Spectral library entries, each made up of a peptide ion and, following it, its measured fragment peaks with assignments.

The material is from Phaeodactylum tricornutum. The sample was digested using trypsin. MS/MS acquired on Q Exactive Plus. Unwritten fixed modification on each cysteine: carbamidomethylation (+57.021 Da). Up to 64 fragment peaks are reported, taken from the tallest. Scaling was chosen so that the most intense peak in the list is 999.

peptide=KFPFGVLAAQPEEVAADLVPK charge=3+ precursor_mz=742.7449
171.112 | 71 [int(VA)]; 175.119 | 98; 183.149 | 107; 185.128 | 94 [int(LA)]; 199.107 | 277 [int(PE-CO)]; 200.102 | 124 [int(AQ)]
201.123 | 105 [int(EV-CO)]; 211.144 | 68; 226.154 | 165 [y2-H2O]; 227.102 | 399 [int(PE)]; 229.117 | 81 [int(EV)]; 244.165 | 999 [y2]
245.129 | 74 [int(FP)]; 258.108 | 77 [int(AAD)]; 259.092 | 64 [int(EE)]; 276.170 | 76 [b2]; 294.180 | 85; 300.155 | 90 [int(EVA)]
302.150 | 90 [int(PFG)]; 343.232 | 84 [y3]; 356.145 | 466 [int(PEE)]; 371.192 | 142 [int(EVAA)]; 373.223 | 137 [b3]; 395.235 | 61 [b7 2+]
401.218 | 232 [int(PFGV)]; 414.273 | 76; 430.755 | 80 [b8 2+]; 442.265 | 62; 455.213 | 205 [int(PEEV)]; 456.318 | 83 [y4]
470.262 | 187; 514.303 | 134 [int(PFGVL)]; 526.250 | 103 [int(PEEVA)]; 569.326 | 67; 571.340 | 68 [y5]; 584.317 | 170 [y11 2+]
585.339 | 191 [int(PFGVLA)]; 597.285 | 79 [int(PEEVAA)]; 599.299 | 109; 642.381 | 143 [y6]; 656.378 | 136; 666.308 | 84
676.382 | 308 [b6]; 712.313 | 229; 713.417 | 245 [y7]; 738.346 | 95; 739.348 | 120; 784.436 | 106
789.469 | 251 [b7]; 797.410 | 66; 809.385 | 81; 812.493 | 135 [y8]; 825.397 | 169; 860.501 | 273 [b8]
881.424 | 72; 924.463 | 133; 931.541 | 217 [b9]; 941.531 | 188 [y9]; 982.474 | 83; 1032.572 | 62
1034.550 | 84; 1059.595 | 330 [b10]; 1070.568 | 85 [y10]; 1167.622 | 327 [y11]
ID confidence: 99%

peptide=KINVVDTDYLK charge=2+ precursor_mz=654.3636
101.071 | 67; 101.107 | 78 [a1]; 102.055 | 42; 110.071 | 38; 120.081 | 87; 129.102 | 999 [y1-H2O]
130.086 | 151 [y1-NH3]; 133.043 | 40; 136.075 | 255 [Y immonium]; 141.102 | 50; 143.118 | 60; 147.112 | 239 [y1]
159.076 | 37; 159.091 | 33; 169.096 | 42; 175.118 | 103; 183.149 | 31; 186.123 | 70
197.164 | 113; 198.123 | 46; 203.065 | 38; 207.112 | 40; 212.103 | 43; 214.118 | 69
214.191 | 41 [a2]; 223.107 | 83; 224.175 | 54 [b2-H2O]; 228.134 | 76; 242.185 | 70 [b2]; 251.102 | 39
260.196 | 100 [y2]; 272.157 | 40; 274.186 | 91; 276.170 | 47; 300.153 | 93; 313.185 | 46 [int(NVV)]
320.123 | 42; 327.202 | 33 [int(INV)]; 339.200 | 46 [b3-NH3]; 371.192 | 58; 423.259 | 108 [y3]; 427.302 | 55
431.174 | 32 [int(VDTD)]; 495.170 | 31 [int(DTDY)]; 538.279 | 36; 556.270 | 165; 557.307 | 32; 558.307 | 32
634.328 | 86; 639.334 | 99 [y5]; 640.347 | 31; 644.284 | 43; 743.382 | 38; 754.354 | 82 [y6]
775.382 | 63; 853.427 | 137 [y7]; 871.440 | 38; 876.466 | 37; 885.464 | 109 [b8]; 952.496 | 57 [y8]
1036.607 | 40; 1048.526 | 64 [b9]; 1066.537 | 205 [y9]; 1179.619 | 51 [y10]
ID confidence: 99%

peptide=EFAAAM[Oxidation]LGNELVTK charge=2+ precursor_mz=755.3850
110.072 | 238; 115.087 | 131 [int(AA-CO)]; 120.081 | 999 [F immonium]; 129.102 | 478 [y1-H2O]; 130.065 | 109; 130.086 | 185 [y1-NH3]
136.076 | 280; 138.055 | 122; 143.081 | 183 [int(AA)]; 143.118 | 156; 147.113 | 351 [y1]; 159.092 | 358
175.119 | 373; 197.128 | 106; 200.103 | 128; 201.087 | 91; 201.124 | 117 [int(VT)]; 202.052 | 93
214.118 | 152 [int(AAA)]; 219.080 | 168 [int(AM[Oxidation])]; 219.113 | 102 [int(FA)]; 219.149 | 331; 230.149 | 130 [y2-H2O]; 231.113 | 362
247.144 | 134; 248.161 | 661 [y2]; 249.123 | 880 [a2]; 259.108 | 252 [b2-H2O]; 276.168 | 130; 277.118 | 611 [b2]
290.117 | 148 [int(AAM[Oxidation])]; 301.115 | 142 [int(GNE)]; 302.149 | 283; 330.144 | 894 [b3-H2O]; 347.229 | 276 [y3]; 348.156 | 482 [b3]
361.150 | 90; 373.186 | 119; 375.205 | 92; 401.182 | 425 [b4-H2O]; 414.198 | 153 [int(LGNE)]; 419.197 | 139 [b4]
460.313 | 186 [y4]; 472.220 | 384 [b5-H2O]; 589.355 | 130 [y5]; 619.250 | 111 [b6-H2O]; 647.328 | 142; 703.402 | 125 [y6]
760.420 | 765 [y7]; 776.379 | 141; 873.504 | 600 [y8]; 956.543 | 263 [y9-CH4SO]; 962.464 | 167; 1020.541 | 338 [y9]
1027.578 | 350 [y10-CH4SO]; 1063.504 | 197; 1091.578 | 345 [y10]; 1098.618 | 189 [y11-CH4SO]; 1134.541 | 166; 1162.618 | 215 [y11]
1163.607 | 90; 1169.646 | 121 [y12-CH4SO]; 1233.645 | 114 [y12]; 1262.606 | 108 [b12]
ID confidence: 99%